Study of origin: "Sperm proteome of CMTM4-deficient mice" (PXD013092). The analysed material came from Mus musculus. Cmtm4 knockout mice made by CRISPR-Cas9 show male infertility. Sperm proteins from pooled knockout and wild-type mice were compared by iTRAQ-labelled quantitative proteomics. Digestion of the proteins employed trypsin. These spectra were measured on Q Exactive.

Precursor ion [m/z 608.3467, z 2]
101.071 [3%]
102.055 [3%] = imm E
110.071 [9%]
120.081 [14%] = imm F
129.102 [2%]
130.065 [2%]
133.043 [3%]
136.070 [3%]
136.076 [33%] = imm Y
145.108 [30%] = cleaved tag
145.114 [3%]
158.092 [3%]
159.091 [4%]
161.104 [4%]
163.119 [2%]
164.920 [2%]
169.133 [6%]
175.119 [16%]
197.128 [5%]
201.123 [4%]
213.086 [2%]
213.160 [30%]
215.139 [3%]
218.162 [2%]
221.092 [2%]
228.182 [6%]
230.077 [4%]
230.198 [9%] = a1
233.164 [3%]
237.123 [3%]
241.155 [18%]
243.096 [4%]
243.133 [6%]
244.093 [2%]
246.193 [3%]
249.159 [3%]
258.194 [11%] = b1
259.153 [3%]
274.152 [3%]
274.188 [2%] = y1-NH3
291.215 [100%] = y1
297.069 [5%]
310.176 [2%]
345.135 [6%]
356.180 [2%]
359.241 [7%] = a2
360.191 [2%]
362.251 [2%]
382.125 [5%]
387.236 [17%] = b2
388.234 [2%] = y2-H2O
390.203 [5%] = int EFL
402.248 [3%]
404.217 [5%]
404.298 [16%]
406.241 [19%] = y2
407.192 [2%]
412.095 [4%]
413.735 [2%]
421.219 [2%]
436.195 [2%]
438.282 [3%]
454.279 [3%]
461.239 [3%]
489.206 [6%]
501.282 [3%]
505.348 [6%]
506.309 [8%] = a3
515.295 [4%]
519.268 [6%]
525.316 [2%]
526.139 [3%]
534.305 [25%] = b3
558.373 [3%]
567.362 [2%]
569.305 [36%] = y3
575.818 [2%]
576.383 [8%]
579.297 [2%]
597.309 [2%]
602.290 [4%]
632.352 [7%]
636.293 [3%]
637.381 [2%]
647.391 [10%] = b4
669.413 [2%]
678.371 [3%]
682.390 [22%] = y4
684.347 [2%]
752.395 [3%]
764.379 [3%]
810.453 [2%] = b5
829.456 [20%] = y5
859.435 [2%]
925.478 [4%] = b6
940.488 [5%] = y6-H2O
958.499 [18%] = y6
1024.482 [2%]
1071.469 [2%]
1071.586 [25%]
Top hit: (+144.10)-LEFLYDK(+144.10)
ID confidence: very high
Modified residues: an iTRAQ 4-plex tag on the N-terminus and an iTRAQ 4-plex tag on K7 | Formula: C53[13C]6H90N10[15N]2O15 | Precursor mass error: -0.2 ppm | Explained intensity: 54% | Source protein: Protein transport protein Sec31A (Sec31a, Q3UPL0) | Position in protein: 1160-1166 | Measured neutral mass: 1214.679 Da